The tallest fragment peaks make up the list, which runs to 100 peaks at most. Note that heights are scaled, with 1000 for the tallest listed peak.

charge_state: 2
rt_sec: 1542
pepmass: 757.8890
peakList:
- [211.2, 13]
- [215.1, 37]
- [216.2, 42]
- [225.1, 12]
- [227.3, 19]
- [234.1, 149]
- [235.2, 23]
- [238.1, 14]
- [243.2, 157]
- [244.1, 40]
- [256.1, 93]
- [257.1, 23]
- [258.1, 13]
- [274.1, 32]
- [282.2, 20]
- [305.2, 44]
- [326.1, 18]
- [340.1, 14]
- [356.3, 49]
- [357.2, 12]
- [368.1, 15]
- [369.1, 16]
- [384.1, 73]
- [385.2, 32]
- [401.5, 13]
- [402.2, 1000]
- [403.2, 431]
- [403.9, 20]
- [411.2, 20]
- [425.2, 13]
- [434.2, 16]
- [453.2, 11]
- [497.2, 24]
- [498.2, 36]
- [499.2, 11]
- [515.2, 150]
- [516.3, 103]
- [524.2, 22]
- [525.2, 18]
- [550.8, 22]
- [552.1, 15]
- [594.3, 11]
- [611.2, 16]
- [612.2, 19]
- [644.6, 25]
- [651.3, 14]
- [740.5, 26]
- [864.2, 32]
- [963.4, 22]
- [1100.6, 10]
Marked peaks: 864.2 is y8 | 963.4 is y9 +V | 550.8 is y10++ +H | 515.2 is y5-H2O | 524.2 is a5
Call: LITSHVSDEVSAEK (90%)
Formula: C64H107N17O25 | Mass error: +0.7 ppm | Share of listed intensity explained: 8% | Backbone bonds with an ion: 3 of 13 | Source protein: Farnesyl diphosphate synthase (ispA, P54383) | Position in protein: 125-138 | Species: Bacillus subtilis | Precursor neutral mass: 1513.763 Da | Residues whose order the peaks leave open: L1-S4, S7-K14

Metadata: The sample was taken from Bacillus subtilis subsp. subtilis NCIB 3610 = ATCC 6051 = DSM 10. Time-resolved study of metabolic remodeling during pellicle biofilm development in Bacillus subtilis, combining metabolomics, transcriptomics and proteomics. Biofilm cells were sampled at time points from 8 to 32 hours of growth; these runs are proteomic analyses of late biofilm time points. Experimental condition: strain: NCIB 3610; material: pellicle biofilm cells; time: 32 h. Protease: trypsin. Fragmentation | HCD. Fragment masses are of low resolution, good to about 0.5 m/z.